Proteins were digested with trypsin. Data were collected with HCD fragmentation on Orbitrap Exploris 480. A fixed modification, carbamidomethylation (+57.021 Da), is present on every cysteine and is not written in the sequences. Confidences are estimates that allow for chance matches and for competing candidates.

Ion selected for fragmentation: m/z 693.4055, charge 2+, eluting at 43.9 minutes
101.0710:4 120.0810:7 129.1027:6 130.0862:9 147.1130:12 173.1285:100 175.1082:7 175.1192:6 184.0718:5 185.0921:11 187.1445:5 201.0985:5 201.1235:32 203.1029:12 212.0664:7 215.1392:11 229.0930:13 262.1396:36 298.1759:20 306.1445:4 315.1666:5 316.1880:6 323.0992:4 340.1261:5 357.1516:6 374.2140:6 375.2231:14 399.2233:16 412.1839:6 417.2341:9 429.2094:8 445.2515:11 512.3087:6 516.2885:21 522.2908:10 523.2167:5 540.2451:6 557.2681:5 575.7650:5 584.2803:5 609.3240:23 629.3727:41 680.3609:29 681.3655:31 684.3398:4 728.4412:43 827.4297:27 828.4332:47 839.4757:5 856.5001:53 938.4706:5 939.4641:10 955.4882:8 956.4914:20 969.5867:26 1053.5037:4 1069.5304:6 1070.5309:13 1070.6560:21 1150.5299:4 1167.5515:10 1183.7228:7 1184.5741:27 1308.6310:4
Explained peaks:
mz,ion
856.50,y8
728.44,y7
629.37,y6
969.59,y9
516.29,y5
298.18,b3-H2O
399.22,b4-H2O
203.10,b2
445.25,y4
185.09,b2-H2O
417.23,b4
175.11,a2
1183.72,y11
316.19,b3
374.21,y3
512.31,b5-H2O
175.12,y1
839.48,y8-NH3
101.07,imm Q
Proposed peptides:
#1 TTLTLQVIAAAQR [99%]
Formula: C60H108N18O19
Monoisotopic mass: 1384.8038 Da
Matched intensity: 33%
Bonds covered: 10 of 12
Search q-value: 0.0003
Neutral mass: 1384.796 Da
Order not fixed by the main ion series: A11-Q12
Another precursor seems to contribute: SLNNQFASFIDK (2+, m/z 692.35): y1 147.11, b2 201.12, y2 262.14, b3 315.17, y3 375.22, b4 429.21, y4 522.29, b5 557.27, y5 609.32, y6 680.36, y7 827.43, y8 955.49, y9 1069.53